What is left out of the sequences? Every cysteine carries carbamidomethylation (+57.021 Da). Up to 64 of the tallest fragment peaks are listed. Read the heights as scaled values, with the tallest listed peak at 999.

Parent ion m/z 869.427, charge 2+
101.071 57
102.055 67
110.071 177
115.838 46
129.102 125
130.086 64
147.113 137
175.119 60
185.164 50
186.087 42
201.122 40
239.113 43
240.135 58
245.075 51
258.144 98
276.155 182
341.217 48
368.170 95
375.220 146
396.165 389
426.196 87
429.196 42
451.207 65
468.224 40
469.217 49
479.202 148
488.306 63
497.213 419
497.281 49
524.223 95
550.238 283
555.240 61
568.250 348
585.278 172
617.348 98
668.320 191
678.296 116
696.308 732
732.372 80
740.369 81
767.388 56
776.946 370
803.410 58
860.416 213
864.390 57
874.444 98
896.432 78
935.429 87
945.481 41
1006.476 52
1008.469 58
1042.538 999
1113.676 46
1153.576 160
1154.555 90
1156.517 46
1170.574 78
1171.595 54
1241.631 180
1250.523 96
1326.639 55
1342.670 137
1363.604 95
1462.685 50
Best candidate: (-17.03)-QFHTAQPAAADEIVEK
Confidence in the match: 99%
Other candidates: -
PTMs: cyclisation to pyroglutamate on the N-terminus
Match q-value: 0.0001
Neutral mass: 1736.839 Da
Residues whose order the peaks leave open: Q1-F2
Marked peaks:
101.071 57 imm Q
102.055 67 imm E
110.071 177 imm H
115.838 46 n/a
129.102 125 y1-H2O
130.086 64 y1-NH3
147.113 137 y1
175.119 60 n/a
185.164 50 n/a
186.087 42 n/a
201.122 40 n/a
239.113 43 internal HT
240.135 58 internal PAA
245.075 51 internal DE
258.144 98 y2-H2O
276.155 182 y2
341.217 48 n/a
368.170 95 a3
375.220 146 y3
396.165 389 b3
426.196 87 internal PAAAD
429.196 42 internal ADEI
451.207 65 n/a
468.224 40 b9++
469.217 49 a4
479.202 148 b4-H2O
488.306 63 y4
497.213 419 b4
497.281 49 n/a
524.223 95 n/a
550.238 283 b5-H2O
555.240 61 internal PAAADE
568.250 348 b5
585.278 172 n/a
617.348 98 y5
668.320 191 n/a
678.296 116 b6-H2O
696.308 732 b6
732.372 80 y6
740.369 81 y14++
767.388 56 n/a
776.946 370 n/a
803.410 58 y7
860.416 213 precursor-H2O++
864.390 57 b8
874.444 98 y8
896.432 78 n/a
935.429 87 b9
945.481 41 y9
1006.476 52 b10
1008.469 58 n/a
1042.538 999 y10
1113.676 46 n/a
1153.576 160 y11-NH3
1154.555 90 n/a
1156.517 46 n/a
1170.574 78 y11
1171.595 54 n/a
1241.631 180 y12
1250.523 96 b12
1326.639 55 n/a
1342.670 137 y13
1363.604 95 b13
1462.685 50 b14

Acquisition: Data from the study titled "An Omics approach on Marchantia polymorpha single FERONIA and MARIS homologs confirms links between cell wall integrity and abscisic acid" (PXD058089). The origin of the sample is Marchantia polymorpha. Sample details: run type: fraction series; material: thallus with rhizoids; pooled conditions: Tak-1, Tak-2, Mpfer-1, Mpmri-1; extract: strong cation exchange fractionation; fraction: SCX fraction 7. Digested with trypsin. Instrument: Q Exactive Plus; fragmentation: HCD.